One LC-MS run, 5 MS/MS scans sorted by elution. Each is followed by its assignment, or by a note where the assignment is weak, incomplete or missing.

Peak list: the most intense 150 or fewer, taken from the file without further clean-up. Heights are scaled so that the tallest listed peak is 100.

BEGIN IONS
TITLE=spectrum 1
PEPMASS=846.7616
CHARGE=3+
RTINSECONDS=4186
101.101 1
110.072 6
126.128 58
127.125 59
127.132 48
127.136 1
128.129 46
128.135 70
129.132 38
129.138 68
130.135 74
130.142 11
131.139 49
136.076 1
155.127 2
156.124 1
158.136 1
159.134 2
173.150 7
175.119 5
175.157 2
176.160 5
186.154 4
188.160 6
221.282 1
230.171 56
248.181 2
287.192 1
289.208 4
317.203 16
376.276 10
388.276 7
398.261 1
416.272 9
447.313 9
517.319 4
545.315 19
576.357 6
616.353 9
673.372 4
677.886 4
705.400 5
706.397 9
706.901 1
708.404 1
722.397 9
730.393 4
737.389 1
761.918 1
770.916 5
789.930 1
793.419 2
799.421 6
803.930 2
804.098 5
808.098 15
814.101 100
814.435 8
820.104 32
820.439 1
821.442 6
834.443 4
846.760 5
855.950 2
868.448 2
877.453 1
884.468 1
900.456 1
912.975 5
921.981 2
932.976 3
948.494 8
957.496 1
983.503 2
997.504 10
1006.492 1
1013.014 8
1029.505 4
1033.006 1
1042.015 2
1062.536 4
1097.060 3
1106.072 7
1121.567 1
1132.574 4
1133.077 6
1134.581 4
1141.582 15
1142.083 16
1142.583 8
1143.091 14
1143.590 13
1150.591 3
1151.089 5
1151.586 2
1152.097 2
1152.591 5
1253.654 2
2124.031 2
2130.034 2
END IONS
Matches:
1. (tmt)-SVEAGGS(ph)TEGK(tmt)YEEEAK(tmt) | 0.95
Labelled peaks:
p-H3PO4^3+: 814.101
reporter: 130.135
reporter: 128.135
reporter: 129.138
reporter: 127.125
reporter: 126.128
cleaved tag: 230.171
reporter: 131.139
reporter: 127.132
reporter: 128.129
reporter: 129.132
b3: 545.315
b1: 317.203
reporter: 130.142
y6: 997.504
y1: 376.276
y8^2+: 706.397
b4: 616.353
b2: 416.272
y2: 447.313
b11-H3PO4^2+: 722.397
y14-H3PO4^2+: 948.494
y15-H3PO4^2+: 1013.014
p-H3PO4^3+ M+1: 814.435
a2: 388.276
y3: 576.357
y10^2+: 821.442
b7-H3PO4: 799.421
y13-H3PO4^2+: 912.975
y4: 705.400
p^3+: 846.760
y9^2+: 770.916
a3: 517.319
a1: 289.208
b9-H3PO4: 1029.505
b5: 673.372
y5: 834.443
b6: 730.393
y7^2+: 677.886
b14-H3PO4^2+: 932.976
y11-H3PO4^2+: 855.950
b12-H3PO4^2+: 803.930
b13-H3PO4^2+: 868.448
b8-H3PO4: 900.456
b16-H3PO4^2+: 1033.006
y12-H3PO4^2+: 884.468
y9-H2O^2+: 761.918
y8^2+ M+1: 706.901
b2-H2O: 398.261
reporter: 127.136
immonium Y: 136.076

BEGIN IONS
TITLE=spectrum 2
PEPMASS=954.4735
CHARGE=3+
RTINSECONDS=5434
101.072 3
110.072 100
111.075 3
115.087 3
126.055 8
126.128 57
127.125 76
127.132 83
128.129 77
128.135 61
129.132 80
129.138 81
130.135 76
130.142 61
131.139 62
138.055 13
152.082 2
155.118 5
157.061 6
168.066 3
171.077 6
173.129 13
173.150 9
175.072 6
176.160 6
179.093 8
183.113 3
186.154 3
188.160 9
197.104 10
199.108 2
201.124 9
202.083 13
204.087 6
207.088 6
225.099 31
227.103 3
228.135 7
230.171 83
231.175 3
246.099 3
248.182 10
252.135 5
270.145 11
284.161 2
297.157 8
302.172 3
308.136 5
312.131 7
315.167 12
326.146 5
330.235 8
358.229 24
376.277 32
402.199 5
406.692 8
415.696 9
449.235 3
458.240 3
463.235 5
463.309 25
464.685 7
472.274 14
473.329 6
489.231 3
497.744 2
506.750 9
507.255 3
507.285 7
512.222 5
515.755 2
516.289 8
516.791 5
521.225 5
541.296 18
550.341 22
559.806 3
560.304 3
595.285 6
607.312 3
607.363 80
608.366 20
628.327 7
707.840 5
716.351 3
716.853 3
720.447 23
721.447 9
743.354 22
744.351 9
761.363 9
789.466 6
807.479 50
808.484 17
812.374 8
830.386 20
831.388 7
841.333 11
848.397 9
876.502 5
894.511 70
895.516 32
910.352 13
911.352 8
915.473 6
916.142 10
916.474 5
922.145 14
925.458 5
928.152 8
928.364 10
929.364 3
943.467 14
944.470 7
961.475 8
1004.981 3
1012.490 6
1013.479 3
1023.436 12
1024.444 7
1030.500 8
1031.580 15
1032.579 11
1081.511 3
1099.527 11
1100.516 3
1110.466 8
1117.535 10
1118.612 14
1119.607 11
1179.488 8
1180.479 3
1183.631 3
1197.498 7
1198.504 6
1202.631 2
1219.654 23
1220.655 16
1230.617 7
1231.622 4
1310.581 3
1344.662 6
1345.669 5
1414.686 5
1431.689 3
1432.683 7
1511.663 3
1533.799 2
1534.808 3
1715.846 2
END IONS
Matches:
1. (tmt)-QNS(ph)SDSISSLNSITSHSSIGSSK(tmt) | 0.80
2. (tmt)-QNSS(ph)DSISSLNSITSHSSIGSSK(tmt) | 0.15
Labelled peaks (best match):
immonium H: 110.072
cleaved tag: 230.171
reporter: 127.132
reporter: 129.138
y4: 607.363
reporter: 129.132
reporter: 128.129
reporter: 127.125
reporter: 130.135
y7: 894.511
reporter: 131.139
reporter: 130.142
reporter: 128.135
reporter: 126.128
y6: 807.479
y1: 376.277
y7 M+1: 895.516
internal SH: 225.099
y2: 463.309
b1: 358.229
y10: 1219.654
y5: 720.447
y3: 550.341
b5-H3PO4: 743.354
b6-H3PO4: 830.386
y4 M+1: 608.366
b3-H3PO4: 541.296
y6 M+1: 808.484
y10 M+1: 1220.655
y8: 1031.580
b2: 472.274
y9: 1118.612
b7-H3PO4: 943.467
internal NS: 202.083
b6-H2O: 910.352
internal SI-CO: 173.129
b7-H2O: 1023.436
internal SLN: 315.167
y9 M+1: 1119.607
b5: 841.333
y8 M+1: 1032.579
b9-H3PO4: 1117.535
internal SH-CO: 197.104
b6: 928.364
y5 M+1: 721.447
internal SI: 201.124
b5-H3PO4 M+1: 744.351
b8-H3PO4: 1030.500
internal SLN-H2O: 297.157
b6-H2O M+1: 911.352
b8-H2O: 1110.466
a1: 330.235
y8^2+: 516.289
b7-H3PO4 M+1: 944.470
b7-H2O M+1: 1024.444
b6-H3PO4 M+1: 831.388
b10-H3PO4: 1230.617
internal SHS: 312.131
y8-H2O^2+: 507.285
b9-H2O: 1197.498
internal LN: 228.135
b4-H3PO4: 628.327
internal SH-H2O: 207.088
internal SS: 175.072
internal SS-H2O: 157.061
b9-H2O M+1: 1198.504
y6-H2O: 789.466
b11-H3PO4: 1344.662
y8^2+ M+1: 516.791
internal TSH: 326.146
y7-H2O: 876.502
internal SSLN: 402.199
internal TSH-H2O: 308.136
b11-H3PO4 M+1: 1345.669
b10-H3PO4 M+1: 1231.622
internal SI-H2O: 183.113
cleaved tag M+1: 231.175
b10-H2O: 1310.581
b12-H2O: 1511.663
b6 M+1: 929.364
immonium Q: 101.072
y9^2+: 559.806
y9^2+ M+1: 560.304
b12-H3PO4: 1431.689
internal SIT: 302.172
immonium H M+1: 111.075
y13 M+1: 1534.808
y13: 1533.799
y10-NH3: 1202.631
internal SIT-H2O: 284.161

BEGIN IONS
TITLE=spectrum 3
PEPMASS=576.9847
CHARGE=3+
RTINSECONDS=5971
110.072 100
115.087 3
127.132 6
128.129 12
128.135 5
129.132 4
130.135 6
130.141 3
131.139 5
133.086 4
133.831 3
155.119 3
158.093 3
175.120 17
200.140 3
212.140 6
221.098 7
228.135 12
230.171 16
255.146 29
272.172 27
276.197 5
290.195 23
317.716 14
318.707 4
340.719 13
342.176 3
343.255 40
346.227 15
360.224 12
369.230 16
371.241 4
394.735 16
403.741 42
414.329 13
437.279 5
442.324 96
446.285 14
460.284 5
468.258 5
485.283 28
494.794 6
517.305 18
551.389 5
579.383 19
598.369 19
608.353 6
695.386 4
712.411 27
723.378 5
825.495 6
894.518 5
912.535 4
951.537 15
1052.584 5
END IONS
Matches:
1. (tmt)-LVHTGS(ph)LNINVPR | 0.98
Labelled peaks:
immonium H: 110.072
b2: 442.324
b6-H3PO4^2+: 403.741
b1: 343.255
y2-NH3: 255.146
y4: 485.283
y6: 712.411
y2: 272.172
b3^2+: 290.195
b3: 579.383
y5: 598.369
b8-H3PO4^2+: 517.305
y1: 175.120
cleaved tag: 230.171
b5^2+: 369.230
y9-H3PO4: 951.537
b4^2+: 340.719
a2: 414.329
b5-H2O^2+: 360.224
internal LN: 228.135
reporter: 128.129
reporter: 127.132
reporter: 130.135
y7: 825.495
reporter: 131.139
y10-H3PO4: 1052.584
reporter: 128.135
y4-NH3: 468.258
y8-H3PO4: 894.518
b7-H3PO4^2+: 460.284
a3: 551.389
y6-NH3: 695.386
y3: 371.241
reporter: 129.132
internal NIN: 342.176
reporter: 130.141
internal LN-CO: 200.140
y1-NH3: 158.093

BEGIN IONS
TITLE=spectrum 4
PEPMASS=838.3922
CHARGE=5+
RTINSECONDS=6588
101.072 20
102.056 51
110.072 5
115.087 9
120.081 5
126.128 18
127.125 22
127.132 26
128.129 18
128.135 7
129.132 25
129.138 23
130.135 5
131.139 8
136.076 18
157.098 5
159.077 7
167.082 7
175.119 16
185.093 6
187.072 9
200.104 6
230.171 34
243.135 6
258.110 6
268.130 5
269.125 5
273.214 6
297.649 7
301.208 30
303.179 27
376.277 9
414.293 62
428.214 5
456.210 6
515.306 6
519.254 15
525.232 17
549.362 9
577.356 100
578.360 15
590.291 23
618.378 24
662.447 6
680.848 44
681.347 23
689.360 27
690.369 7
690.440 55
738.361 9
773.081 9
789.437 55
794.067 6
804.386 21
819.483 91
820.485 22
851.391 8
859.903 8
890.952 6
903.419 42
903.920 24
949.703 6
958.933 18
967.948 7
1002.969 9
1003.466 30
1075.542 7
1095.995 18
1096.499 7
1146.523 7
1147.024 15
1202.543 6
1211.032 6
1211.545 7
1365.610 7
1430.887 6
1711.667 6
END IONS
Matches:
1. (tmt)-ALYLEPSDGVS(ph)PTQETGEAQSQDDERSALDVASEQR | 0.50
2. (tmt)-ALYLEPS(ph)DGVSPTQETGEAQSQDDERSALDVASEQR | 0.40
3. (tmt)-ALYLEPSDGVSPT(ph)QETGEAQSQDDERSALDVASEQR | 0.05
Labelled peaks (best match):
b3: 577.356
b5: 819.483
b2: 414.293
b4: 690.440
immonium E: 102.056
y12^2+: 680.848
y16^2+: 903.419
cleaved tag: 230.171
b1: 301.208
y2: 303.179
y6: 689.360
reporter: 127.132
reporter: 129.132
y16^2+ M+1: 903.920
reporter: 129.138
y5: 590.291
y12^2+ M+1: 681.347
b5 M+1: 820.485
reporter: 127.125
y7: 804.386
immonium Q: 101.072
y17-NH3^2+: 958.933
y20^2+: 1095.995
reporter: 128.129
immonium Y: 136.076
reporter: 126.128
y1: 175.119
y21^2+ M+1: 1147.024
y4: 519.254
b3 M+1: 578.360
internal GE: 187.072
a3: 549.362
y13^2+: 738.361
y18^2+: 1002.969
y15^2+: 859.903
y15-NH3^2+: 851.391
reporter: 131.139
internal TG: 159.077
y20^2+ M+1: 1096.499
reporter: 128.135
internal PS-H2O: 167.082
y21^2+: 1146.523
y25-NH3^2+: 1365.610
y6 M+1: 690.369
y10: 1075.542
internal PTQE: 456.210
internal AQ: 200.104
a1: 273.214
internal PS: 185.093
a4: 662.447
internal QE: 258.110
internal LE: 243.135
reporter: 130.135
internal GV: 157.098

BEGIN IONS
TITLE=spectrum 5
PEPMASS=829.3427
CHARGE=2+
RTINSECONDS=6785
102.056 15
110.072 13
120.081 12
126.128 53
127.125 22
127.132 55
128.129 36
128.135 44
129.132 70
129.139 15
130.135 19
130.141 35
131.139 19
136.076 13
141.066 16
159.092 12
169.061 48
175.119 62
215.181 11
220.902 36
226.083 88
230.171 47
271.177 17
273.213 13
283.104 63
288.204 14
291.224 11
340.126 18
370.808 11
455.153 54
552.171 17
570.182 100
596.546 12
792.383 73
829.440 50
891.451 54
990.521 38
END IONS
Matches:
1. (ac)-S(ph)GGGGDDVVC(cam)TGWLR | 0.99
Labelled peaks:
b7-H3PO4: 570.182
b3-H3PO4: 226.083
y6: 792.383
reporter: 129.132
b4-H3PO4: 283.104
y1: 175.119
reporter: 127.132
b6-H3PO4: 455.153
y7: 891.451
reporter: 126.128
b2-H3PO4: 169.061
reporter: 128.135
y8: 990.521
reporter: 128.129
reporter: 130.141
reporter: 127.125
reporter: 131.139
reporter: 130.135
b5-H3PO4: 340.126
y2-NH3: 271.177
reporter: 129.139
y2: 288.204
immonium W: 159.092

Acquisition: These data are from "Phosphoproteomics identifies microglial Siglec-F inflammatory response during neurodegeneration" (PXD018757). Sample species: Mus musculus. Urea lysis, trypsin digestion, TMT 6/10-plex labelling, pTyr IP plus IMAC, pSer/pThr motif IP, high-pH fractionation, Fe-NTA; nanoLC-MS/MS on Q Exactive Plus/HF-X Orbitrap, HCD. Recorded for this sample: method: TMT labelled, phosphopeptide enrichment, LC-MS/MS. The proteins had been digested by trypsin. The technique used to fragment the peptides was HCD.